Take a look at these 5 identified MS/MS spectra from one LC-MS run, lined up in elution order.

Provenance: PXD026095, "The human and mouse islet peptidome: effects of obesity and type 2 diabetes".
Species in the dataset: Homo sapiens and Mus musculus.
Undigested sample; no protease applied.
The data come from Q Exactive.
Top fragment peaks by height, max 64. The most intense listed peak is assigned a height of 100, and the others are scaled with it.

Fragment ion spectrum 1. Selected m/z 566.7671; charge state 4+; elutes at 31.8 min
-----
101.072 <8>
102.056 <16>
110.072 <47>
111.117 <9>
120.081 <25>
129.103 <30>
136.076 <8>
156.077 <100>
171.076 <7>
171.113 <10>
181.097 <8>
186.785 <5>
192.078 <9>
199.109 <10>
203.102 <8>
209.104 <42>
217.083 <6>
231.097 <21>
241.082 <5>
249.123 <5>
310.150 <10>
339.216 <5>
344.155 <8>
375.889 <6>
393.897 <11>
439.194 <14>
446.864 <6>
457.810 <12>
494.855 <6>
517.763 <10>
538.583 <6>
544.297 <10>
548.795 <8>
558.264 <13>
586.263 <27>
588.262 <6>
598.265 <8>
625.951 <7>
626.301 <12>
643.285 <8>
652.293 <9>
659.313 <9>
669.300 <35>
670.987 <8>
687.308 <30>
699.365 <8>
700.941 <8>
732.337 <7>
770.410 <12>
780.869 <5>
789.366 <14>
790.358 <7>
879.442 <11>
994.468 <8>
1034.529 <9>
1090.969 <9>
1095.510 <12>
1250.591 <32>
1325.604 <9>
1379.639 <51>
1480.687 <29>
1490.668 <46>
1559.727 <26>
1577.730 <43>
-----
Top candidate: AHTEFTPTETDTYAC[+57.0215]RVKH, 0.99
Interpreted peaks: 156.077 is y1 | 1379.639 is y11 | 110.072 is imm(H) | 1577.730 is y13 | 209.104 is b2 | 669.300 is b6-H2O | 1250.591 is y10 | 687.308 is b6 | 1480.687 is y12 | 586.263 is b5 | 1559.727 is y13-H2O | 120.081 is imm(F) | 231.097 is internal TE | 102.056 is imm(E) | 439.194 is b4 | 789.366 is y13++ | 558.264 is b10++ | 770.410 is y6 | 199.109 is internal TP | 310.150 is b3 | 171.113 is internal TP-CO | 544.297 is internal C[+57.0215]RVK | 517.763 is y8++ | 659.313 is a6 | 652.293 is y16+++ | 1034.529 is y8 | 344.155 is b6++ | 136.076 is imm(Y) | 699.365 is y5 | 181.097 is internal TP-H2O | 203.102 is internal TE-CO | 732.337 is y12-NH3++ | 217.083 is internal TD | 249.123 is internal FT | 780.869 is y13-NH3++

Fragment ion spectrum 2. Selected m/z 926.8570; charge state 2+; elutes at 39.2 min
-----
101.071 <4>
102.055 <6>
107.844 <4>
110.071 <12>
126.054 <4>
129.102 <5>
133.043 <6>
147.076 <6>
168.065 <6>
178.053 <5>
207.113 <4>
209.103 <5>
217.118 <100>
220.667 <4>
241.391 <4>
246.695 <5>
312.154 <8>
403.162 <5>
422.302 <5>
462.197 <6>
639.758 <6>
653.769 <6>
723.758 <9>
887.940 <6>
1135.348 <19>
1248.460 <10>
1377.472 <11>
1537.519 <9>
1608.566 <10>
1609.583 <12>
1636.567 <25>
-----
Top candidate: RC[+57.0215]GGC[+57.0215]C[+57.0215]PDDGLEC[+57.0215]VPT, 0.90
Interpreted peaks: 217.118 is y2 | 1636.567 is b14 | 1135.348 is b10 | 1609.583 is a14 isotope | 1377.472 is b12 | 1608.566 is a14 | 1248.460 is b11 | 1537.519 is b13 | 102.055 is y1-H2O | 133.043 is imm(C(cam)) | 403.162 is internal LEC[+57.0215]

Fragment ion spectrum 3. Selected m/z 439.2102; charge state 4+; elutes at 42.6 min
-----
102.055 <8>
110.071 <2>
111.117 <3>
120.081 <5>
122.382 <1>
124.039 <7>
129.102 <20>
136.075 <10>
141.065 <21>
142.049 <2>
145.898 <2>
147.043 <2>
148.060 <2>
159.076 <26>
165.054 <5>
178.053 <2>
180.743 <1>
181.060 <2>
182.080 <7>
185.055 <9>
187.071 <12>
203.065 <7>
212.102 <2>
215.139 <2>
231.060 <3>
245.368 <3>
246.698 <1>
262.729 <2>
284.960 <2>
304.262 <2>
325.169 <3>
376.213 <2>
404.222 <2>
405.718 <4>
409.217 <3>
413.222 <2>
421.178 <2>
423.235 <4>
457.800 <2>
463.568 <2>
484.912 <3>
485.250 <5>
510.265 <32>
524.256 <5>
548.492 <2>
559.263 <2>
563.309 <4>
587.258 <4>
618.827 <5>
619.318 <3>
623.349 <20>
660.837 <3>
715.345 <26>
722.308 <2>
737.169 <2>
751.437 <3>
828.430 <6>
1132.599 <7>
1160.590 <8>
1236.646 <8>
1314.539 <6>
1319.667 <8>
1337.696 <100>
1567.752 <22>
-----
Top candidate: GEDDPDRSMKLSFRT, 0.99
Interpreted peaks: 1337.696 is y11 | 510.265 is y4 | 715.345 is internal PDRSMK | 159.076 is a2 | 1567.752 is y13 | 623.349 is y5 | 187.071 is b2 | 102.055 is y1-H2O | 1319.667 is y11-H2O | 203.065 is internal DD-CO | 485.250 is y12+++ isotope | 120.081 is imm(F) | 563.309 is y9++ | 423.235 is y3 | 587.258 is internal PDRSM | 751.437 is y6 | 484.912 is y12+++ | 660.837 is y11-NH3++ | 231.060 is internal DD

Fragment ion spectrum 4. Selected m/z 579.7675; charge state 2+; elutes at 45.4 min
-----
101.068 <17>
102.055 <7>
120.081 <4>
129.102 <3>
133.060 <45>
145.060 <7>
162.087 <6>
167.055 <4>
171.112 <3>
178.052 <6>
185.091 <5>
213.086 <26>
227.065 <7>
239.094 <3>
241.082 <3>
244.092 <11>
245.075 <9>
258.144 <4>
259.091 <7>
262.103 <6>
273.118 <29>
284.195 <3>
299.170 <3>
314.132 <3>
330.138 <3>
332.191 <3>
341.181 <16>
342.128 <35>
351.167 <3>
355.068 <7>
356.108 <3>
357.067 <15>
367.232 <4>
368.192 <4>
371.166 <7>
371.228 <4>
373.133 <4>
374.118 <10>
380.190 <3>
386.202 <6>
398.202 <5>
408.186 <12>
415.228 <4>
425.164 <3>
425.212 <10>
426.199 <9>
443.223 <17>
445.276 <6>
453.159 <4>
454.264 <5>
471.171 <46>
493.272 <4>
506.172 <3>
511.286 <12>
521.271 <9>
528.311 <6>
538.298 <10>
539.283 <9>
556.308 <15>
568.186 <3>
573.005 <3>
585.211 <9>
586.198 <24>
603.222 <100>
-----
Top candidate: SGQLGLPDEEN, 0.99
Interpreted peaks: 603.222 is y5 | 471.171 is internal PDEE | 133.060 is y1 | 342.128 is internal PDE | 273.118 is b3 | 213.086 is internal PD | 586.198 is y5-NH3 | 443.223 is b5 | 101.068 is imm(Q) | 556.308 is b6 | 244.092 is y2-H2O | 374.118 is y3-NH3 | 538.298 is b6-H2O | 425.212 is b5-H2O | 585.211 is y5-H2O | 245.075 is y2-NH3 | 426.199 is b5-NH3 | 539.283 is b6-NH3 | 145.060 is b2 | 259.091 is internal EE | 102.055 is imm(E) | 528.311 is a6 | 386.202 is b4 | 262.103 is y2 | 185.091 is internal PD-CO | 373.133 is y3-H2O | 415.228 is a5 | 368.192 is b4-H2O | 171.112 is internal LG | 284.195 is internal LGL | 299.170 is internal GQL | 241.082 is internal EE-H2O | 506.172 is y4

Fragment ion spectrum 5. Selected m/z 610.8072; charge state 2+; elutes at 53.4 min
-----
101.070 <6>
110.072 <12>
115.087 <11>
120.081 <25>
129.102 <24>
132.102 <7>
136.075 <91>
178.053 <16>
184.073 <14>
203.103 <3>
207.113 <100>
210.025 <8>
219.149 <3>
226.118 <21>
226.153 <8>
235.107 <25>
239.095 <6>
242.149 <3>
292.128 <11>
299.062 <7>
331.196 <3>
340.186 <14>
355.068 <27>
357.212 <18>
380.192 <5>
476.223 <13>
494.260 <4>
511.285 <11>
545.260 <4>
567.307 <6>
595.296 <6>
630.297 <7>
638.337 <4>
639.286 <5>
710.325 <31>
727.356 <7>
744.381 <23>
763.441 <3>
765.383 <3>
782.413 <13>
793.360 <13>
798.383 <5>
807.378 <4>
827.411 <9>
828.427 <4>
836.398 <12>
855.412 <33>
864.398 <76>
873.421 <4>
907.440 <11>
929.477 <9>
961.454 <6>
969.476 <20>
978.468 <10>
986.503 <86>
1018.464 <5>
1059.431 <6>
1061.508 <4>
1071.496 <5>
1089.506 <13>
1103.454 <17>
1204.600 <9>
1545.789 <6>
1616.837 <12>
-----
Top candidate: AYGFRDPGPQL, 0.99
Interpreted peaks: 207.113 is a2 | 136.075 is imm(Y) | 986.503 is y9 | 864.398 is b8 | 710.325 is b6 | 120.081 is imm(F) | 235.107 is b2 | 226.118 is internal PQ | 969.476 is y9-NH3 | 357.212 is y3 | 340.186 is y3-NH3 | 782.413 is y7 | 476.223 is internal GFRD | 1089.506 is b10 | 836.398 is a8 | 511.285 is y5 | 292.128 is b3 | 929.477 is y8 | 132.102 is y1 | 961.454 is b9 | 595.296 is b5 | 567.307 is a5 | 101.070 is imm(Q) | 380.192 is internal PGPQ | 1071.496 is b10-H2O | 545.260 is b10++ | 494.260 is y5-NH3 | 807.378 is b7 | 1061.508 is a10 | 242.149 is y2-H2O | 765.383 is y7-NH3